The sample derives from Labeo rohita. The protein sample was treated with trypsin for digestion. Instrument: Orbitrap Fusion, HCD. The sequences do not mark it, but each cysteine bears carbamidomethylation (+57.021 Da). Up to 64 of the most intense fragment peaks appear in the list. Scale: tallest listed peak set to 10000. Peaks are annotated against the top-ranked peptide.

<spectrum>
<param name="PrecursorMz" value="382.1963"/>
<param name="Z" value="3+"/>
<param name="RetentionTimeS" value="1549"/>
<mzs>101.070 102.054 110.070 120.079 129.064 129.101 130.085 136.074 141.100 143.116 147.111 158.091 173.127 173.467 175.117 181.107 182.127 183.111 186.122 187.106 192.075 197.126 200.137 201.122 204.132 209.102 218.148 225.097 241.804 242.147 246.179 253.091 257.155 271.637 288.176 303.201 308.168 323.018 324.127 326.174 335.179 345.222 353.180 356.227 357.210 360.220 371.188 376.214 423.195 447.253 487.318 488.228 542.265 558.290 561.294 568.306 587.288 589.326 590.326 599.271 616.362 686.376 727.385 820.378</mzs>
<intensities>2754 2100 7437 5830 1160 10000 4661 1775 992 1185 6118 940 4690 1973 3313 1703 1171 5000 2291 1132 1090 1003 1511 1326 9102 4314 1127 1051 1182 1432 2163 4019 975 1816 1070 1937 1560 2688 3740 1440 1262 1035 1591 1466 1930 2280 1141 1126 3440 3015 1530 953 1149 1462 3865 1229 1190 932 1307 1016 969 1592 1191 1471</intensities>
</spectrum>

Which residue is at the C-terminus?
K, that is, lysine.

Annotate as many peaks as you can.
mz,ion
147.111,y1
204.132,y2
303.201,y3
360.220,y4
447.253,y5
308.168,b3
423.195,b4
129.101,y1-H2O
130.085,y1-NH3
186.122,y2-H2O
187.106,y2-NH3
353.180,y7-NH3++
820.378,y8-NH3
143.116,a2
324.127,int. AHD
101.070,Q immonium
110.070,H immonium
120.079,F immonium

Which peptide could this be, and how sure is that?
1. VAHDFQSGVGK | 0.99

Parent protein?
Carnitine O-palmitoyltransferase 2, mitochondrial (H4Q32_007404, A0ABQ8MFU7), residues 96 to 106.

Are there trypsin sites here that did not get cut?
It has none.